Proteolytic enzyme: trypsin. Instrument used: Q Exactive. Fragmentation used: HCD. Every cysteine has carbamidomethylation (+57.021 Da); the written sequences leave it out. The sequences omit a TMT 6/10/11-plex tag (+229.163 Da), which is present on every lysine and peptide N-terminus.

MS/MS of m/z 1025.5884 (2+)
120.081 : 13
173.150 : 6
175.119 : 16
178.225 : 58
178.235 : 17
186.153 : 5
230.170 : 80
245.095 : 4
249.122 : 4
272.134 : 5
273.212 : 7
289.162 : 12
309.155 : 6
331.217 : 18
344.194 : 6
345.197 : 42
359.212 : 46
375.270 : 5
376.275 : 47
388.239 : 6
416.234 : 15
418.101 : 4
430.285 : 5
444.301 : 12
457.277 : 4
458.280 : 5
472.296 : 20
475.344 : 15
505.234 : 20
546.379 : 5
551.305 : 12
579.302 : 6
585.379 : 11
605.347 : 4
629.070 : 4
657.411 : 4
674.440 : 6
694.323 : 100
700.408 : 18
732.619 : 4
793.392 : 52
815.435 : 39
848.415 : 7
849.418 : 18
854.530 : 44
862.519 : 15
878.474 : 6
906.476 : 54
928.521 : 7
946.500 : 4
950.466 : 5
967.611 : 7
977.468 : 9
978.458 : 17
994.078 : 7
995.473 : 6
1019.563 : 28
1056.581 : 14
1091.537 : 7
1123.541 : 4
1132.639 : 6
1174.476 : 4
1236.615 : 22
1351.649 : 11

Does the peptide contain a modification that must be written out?
Yes, as follows: oxidation on M10.

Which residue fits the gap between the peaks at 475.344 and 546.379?
The gap comes to 71.035. The residue that fits is alanine (A), residue mass 71.037.

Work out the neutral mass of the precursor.
That works out to 2049.162 Da: (m/z − 1.00728) × 2.

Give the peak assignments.
cleaved tag: 230.17
b1+: 345.20
y1+: 376.28
a2+: 388.24
b2+: 416.23
y2+: 475.34
y3+: 546.38
a3+: 551.31
b3+: 579.30
y4-NH3+: 657.41
y4+: 674.44
b4+: 694.32
b5+: 793.39
y6-CH4SO+: 854.53
b6+: 906.48
y7-CH4SO+: 967.61
b7+: 1019.56
b8+: 1132.64

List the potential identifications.
DAYDVLLLPM(+15.99)QAVK
Estimated confidence: 99%

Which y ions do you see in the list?
y1, y2, y3 and y4.